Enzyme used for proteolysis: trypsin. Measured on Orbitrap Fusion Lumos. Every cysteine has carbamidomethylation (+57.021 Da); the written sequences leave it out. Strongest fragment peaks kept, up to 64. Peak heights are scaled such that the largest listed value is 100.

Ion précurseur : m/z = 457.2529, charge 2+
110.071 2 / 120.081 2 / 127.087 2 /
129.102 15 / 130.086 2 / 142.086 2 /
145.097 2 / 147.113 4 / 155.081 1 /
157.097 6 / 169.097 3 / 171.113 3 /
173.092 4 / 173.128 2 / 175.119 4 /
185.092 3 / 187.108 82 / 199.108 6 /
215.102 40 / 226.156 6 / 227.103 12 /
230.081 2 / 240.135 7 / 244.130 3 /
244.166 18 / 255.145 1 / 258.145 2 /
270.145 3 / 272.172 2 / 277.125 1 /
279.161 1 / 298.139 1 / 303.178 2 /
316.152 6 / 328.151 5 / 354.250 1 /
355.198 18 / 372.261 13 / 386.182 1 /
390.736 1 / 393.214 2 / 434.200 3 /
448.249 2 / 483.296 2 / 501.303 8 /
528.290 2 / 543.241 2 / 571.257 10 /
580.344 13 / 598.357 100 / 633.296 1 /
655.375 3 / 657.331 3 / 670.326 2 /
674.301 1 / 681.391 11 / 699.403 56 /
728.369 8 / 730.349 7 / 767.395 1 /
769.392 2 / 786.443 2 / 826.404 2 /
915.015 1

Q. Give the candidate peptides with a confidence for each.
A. DVTPEKPK
How sure: 0.99

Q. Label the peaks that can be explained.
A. y(1) at 147.113, y(2) at 244.166, y(3) at 372.261, y(4) at 501.303, y(5) at 598.357, y(6) at 699.403, b(2) at 215.102, b(3) at 316.152, b(7) at 767.395, y(1)-H2O at 129.102, y(1)-NH3 at 130.086, y(2)-H2O at 226.156, y(3)-H2O at 354.250, y(4)-H2O at 483.296, y(5)-H2O at 580.344, y(6)-H2O at 681.391, y(7)-H2O++ at 390.736, b(3)-H2O at 298.139, a(2) at 187.108, parent-H2O++ at 448.249, TP-CO internal at 171.113, TP internal at 199.108, PE internal at 227.103, EK-H2O internal at 240.135, EK internal at 258.145, TPE internal at 328.151, PEK internal at 355.198

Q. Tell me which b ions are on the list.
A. b2, b3 and b7.